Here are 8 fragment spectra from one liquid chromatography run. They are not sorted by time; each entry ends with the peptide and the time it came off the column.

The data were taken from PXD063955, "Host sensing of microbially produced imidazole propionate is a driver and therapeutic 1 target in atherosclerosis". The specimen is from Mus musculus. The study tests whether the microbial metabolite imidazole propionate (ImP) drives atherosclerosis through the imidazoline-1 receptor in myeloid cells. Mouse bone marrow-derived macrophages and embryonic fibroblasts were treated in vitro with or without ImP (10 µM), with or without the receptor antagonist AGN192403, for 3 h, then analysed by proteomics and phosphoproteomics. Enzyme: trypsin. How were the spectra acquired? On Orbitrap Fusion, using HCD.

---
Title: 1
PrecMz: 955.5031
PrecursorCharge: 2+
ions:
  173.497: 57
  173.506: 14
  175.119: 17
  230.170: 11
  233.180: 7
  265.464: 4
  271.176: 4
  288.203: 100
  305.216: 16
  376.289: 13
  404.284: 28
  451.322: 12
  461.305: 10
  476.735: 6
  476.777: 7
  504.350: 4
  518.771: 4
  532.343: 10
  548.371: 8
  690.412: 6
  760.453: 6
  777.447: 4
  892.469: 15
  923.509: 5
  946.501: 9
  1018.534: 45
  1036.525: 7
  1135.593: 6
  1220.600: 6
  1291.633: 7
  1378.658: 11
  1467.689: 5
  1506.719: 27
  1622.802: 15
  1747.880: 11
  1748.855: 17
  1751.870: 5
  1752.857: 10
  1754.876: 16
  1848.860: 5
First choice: [TMTpro]-VGASASDGSVC[Carbamidomethyl]VLDLR (confidence 99%)
Fragment annotation: y2 (288.203); y9 (1018.534); b1 (404.284); y15 (1506.719); y1 (175.119); intact tag (305.216); b14 (1622.802); b7 (892.469); a1 (376.289); y13 (1378.658); b2 (461.305); b3 (532.343); prec-18^2 (946.501); b9 (1036.525); y12 (1291.633); b5 (690.412); y11 (1220.600); b10 (1135.593); y2-17 (271.176); b6 (777.447); a3 (504.350)
Recorded at 173.4 min

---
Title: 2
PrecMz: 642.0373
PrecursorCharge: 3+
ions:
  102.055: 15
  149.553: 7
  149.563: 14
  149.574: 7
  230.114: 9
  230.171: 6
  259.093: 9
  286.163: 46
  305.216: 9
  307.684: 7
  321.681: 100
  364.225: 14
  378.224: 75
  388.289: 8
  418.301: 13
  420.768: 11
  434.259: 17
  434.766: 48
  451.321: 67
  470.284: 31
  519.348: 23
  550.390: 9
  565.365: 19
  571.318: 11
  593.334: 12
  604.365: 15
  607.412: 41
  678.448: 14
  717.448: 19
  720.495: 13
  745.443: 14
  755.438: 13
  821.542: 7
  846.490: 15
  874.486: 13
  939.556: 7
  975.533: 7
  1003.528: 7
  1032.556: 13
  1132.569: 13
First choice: [TMTpro]-ELGLEEGVDNLK[TMTpro] (confidence 95%)
Fragment annotation: y1 (451.321); a2 (519.348); b4 (717.448); b1 (434.259); b3 (604.365); b5 (846.490); immonium E (102.055); y3 (678.448); b7 (1032.556); intact tag (305.216); b6 (975.533)
Likely also present: [TMTpro]-EHALLAYTLGVK[TMTpro], charge 3, m/z 641.73; its peaks: y2 (550.390); b2 (571.318); y3 (607.412); y4 (720.495); b4 (755.438); y5 (821.542); b6 (939.556)
Recorded at 191.8 min

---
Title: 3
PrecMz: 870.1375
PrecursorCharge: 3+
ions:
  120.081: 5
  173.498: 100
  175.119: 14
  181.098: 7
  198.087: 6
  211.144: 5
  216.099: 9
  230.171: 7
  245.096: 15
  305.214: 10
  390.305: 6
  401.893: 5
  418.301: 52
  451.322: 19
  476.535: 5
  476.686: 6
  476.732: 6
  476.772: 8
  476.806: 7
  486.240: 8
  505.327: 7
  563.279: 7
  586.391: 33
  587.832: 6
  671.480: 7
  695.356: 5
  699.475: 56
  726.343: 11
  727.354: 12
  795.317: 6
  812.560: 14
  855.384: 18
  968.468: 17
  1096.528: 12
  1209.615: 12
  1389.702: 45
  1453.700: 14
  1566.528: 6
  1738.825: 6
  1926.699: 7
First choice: [TMTpro]-IPALLNTQPM[Oxidation]LQLEYTATDR (confidence 99%)
Fragment annotation: b4 (699.475); b1 (418.301); y12-64 (1389.702); b3 (586.391); y7 (855.384); y8 (968.468); internal-PM[Oxidation] (245.096); y1 (175.119); y12 (1453.700); b5 (812.560); y12^2 (727.354); y9 (1096.528); y10 (1209.615); y6 (726.343); intact tag (305.214); internal-NT (216.099); internal-QPM[Oxidation]L (486.240); y5 (563.279); a4 (671.480); a1 (390.305); internal-NT-18 (198.087); y12-64^2 (695.356)
Recorded at 290.0 min

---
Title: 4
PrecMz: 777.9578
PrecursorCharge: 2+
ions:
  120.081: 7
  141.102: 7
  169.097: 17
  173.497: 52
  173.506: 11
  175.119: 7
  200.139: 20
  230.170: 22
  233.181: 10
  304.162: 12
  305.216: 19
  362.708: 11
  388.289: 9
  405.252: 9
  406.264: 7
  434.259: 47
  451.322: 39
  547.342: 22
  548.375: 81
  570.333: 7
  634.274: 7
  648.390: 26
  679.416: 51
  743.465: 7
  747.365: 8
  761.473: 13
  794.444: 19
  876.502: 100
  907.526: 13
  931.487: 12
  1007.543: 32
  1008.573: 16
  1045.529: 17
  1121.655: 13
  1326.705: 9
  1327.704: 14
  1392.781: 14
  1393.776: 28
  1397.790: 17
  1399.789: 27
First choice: [TMTpro]-ELTLDMPK[TMTpro] (confidence 99%)
Fragment annotation: b5 (876.502); y2 (548.375); y3 (679.416); b1 (434.259); y1 (451.322); b6 (1007.543); b3 (648.390); b2 (547.342); intact tag (305.216); y4 (794.444); y6 (1008.573); y5 (907.526); y7 (1121.655); b4 (761.473); b4-18 (743.465); a1 (406.264)
Recorded at 180.6 min

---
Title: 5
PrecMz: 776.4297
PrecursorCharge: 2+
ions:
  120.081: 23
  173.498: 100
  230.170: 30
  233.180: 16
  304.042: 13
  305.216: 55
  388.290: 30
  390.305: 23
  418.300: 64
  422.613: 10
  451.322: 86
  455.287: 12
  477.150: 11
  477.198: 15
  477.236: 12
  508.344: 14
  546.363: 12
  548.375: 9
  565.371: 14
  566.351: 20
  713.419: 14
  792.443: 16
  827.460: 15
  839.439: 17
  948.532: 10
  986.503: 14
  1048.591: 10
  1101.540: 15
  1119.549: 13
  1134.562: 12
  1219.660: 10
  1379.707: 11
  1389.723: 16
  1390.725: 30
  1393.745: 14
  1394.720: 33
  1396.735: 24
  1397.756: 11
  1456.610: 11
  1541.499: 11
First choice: [TMTpro]-LFC[Carbamidomethyl]NFDK[TMTpro] (confidence 99%)
Fragment annotation: y1 (451.322); b1 (418.300); intact tag (305.216); immonium F (120.081); a1 (390.305); y2 (566.351); b4 (839.439); b6 (1101.540); y4 (827.460); b2 (565.371); y3 (713.419); y6 (1134.562)
Recorded at 190.5 min

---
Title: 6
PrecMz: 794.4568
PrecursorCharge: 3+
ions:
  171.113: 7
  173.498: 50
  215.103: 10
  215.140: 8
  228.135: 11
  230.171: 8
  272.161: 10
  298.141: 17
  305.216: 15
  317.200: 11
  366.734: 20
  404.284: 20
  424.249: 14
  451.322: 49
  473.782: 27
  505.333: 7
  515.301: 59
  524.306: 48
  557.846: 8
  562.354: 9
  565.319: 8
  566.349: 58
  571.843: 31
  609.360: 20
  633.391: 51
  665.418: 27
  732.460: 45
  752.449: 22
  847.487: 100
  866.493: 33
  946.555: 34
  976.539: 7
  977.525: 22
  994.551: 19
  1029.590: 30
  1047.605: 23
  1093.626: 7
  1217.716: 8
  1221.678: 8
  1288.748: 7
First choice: [TMTpro]-VTGAVDVTLGAVQNSVDK[TMTpro] (confidence 99%)
Fragment annotation: b6 (847.487); y2 (566.349); b4 (633.391); y1 (451.322); b5 (732.460); b7 (946.555); y5 (866.493); b8-18 (1029.590); y3 (665.418); b8 (1047.605); y4 (752.449); y6-17 (977.525); b1 (404.284); y6 (994.551); intact tag (305.216); internal-VQ (228.135); internal-TLG (272.161); internal-VD (215.103); b3 (562.354); internal-TL (215.140); y9 (1221.678); b10 (1217.716); y7 (1093.626); b11 (1288.748); b2 (505.333); y6-18 (976.539); internal-AV (171.113)
Recorded at 253.7 min

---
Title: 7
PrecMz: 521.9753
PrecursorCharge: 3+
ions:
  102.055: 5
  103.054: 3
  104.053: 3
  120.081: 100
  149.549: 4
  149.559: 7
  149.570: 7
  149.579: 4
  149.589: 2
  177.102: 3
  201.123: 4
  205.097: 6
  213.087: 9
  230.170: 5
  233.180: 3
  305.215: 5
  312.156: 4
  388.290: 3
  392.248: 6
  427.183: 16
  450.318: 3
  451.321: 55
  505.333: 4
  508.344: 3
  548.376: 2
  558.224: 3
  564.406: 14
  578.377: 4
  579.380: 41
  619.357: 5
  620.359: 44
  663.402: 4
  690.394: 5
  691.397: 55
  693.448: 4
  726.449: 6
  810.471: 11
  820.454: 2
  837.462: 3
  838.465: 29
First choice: [TMTpro]-SIDAFFGAK[TMTpro] (confidence 99%)
Fragment annotation: immonium F (120.081); y1 (451.321); b4 (691.397); b3 (620.359); y3 (579.380); b5 (838.465); a5 (810.471); internal-FG (205.097); y4 (726.449); b1 (392.248); intact tag (305.215); a4 (663.402); b2 (505.333); internal-FG-28 (177.102); b5-18 (820.454)
Recorded at 225.4 min

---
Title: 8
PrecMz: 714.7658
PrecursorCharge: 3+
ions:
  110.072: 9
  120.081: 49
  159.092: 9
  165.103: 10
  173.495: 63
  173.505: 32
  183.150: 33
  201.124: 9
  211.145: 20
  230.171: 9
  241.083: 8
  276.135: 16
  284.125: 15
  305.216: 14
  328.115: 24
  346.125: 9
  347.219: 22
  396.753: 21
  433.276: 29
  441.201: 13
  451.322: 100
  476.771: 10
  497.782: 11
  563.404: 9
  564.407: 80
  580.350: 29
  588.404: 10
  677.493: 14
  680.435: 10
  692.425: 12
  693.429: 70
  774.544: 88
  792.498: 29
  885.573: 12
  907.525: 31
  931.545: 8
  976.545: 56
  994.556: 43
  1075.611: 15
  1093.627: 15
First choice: [TMTpro]-QFLVDSVFQPILK[TMTpro] (confidence 99%)
Fragment annotation: y1 (451.322); y4 (774.544); y2 (564.407); b3 (693.429); b6-18 (976.545); immonium F (120.081); b6 (994.556); internal-PI-28 (183.150); b5 (907.525); b2 (580.350); b1 (433.276); b4 (792.498); internal-PI (211.145); internal-FQ (276.135); b7-18 (1075.611); b7 (1093.627); intact tag (305.216); y3 (677.493); y5-17 (885.573)
Recorded at 328.0 min